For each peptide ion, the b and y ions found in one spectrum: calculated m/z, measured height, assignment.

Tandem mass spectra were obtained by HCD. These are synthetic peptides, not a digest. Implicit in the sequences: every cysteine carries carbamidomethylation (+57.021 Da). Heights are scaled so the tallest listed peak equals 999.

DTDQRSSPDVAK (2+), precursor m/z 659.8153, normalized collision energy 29
147.113|545 = y1
218.150|636 = y2
317.218|454 = y3
494.265|999 = y9++
529.298|91 = y5
551.244|91 = b10++
602.302|999 = y11++
790.333|182 = b7
1002.412|818 = b9
1101.481|454 = b10
1172.518|454 = b11

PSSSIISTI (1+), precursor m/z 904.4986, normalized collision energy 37
185.092|472 = b2
233.150|73 = y2
272.124|400 = b3
359.156|999 = b4
472.240|291 = b5
585.324|36 = b6

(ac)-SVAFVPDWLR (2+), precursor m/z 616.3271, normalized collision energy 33
175.119|90 = y1
229.118|340 = b2
288.203|20 = y2
300.155|969 = b3
343.685|80 = y5++
447.224|220 = b4
474.282|280 = y3
589.309|30 = y4
686.362|999 = y5
785.430|370 = y6
932.499|500 = y7
1003.536|200 = y8